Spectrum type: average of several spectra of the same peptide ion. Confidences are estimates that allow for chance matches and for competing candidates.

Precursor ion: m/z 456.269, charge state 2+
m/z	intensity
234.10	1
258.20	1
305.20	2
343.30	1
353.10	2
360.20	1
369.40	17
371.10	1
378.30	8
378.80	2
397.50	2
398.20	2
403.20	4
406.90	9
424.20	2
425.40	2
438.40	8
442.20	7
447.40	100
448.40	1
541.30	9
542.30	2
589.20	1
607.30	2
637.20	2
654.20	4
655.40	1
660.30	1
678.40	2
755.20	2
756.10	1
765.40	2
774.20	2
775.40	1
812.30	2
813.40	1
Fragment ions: {"305.20": "y3 +ASK", "442.20": "y4 +H", "541.30": "y5 +V", "654.20": "y6 +L", "755.20": "y7 +T", "378.30": "y7^2", "812.30": "y8 +G", "406.90": "y8^2", "607.30": "b6", "765.40": "b8 +AS", "369.40": "y7-H2O^2", "447.40": "precursor-H2O^2", "542.30": "y5 iso1", "756.10": "y7 iso1", "813.40": "y8 iso1"}
First choice: VGTLVHASK
Posterior probability: 99%
Other contenders: none close
Formula: C40H70N12O12; Intensity explained: 81%; Protein: Arginine N-succinyltransferase (astA, P0AE37); Position in protein: 91-99; Species: Escherichia coli

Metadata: Sample source (organism): Escherichia coli. Ion dissociation was performed by CID. Expect fragment mass errors of up to 0.5 m/z.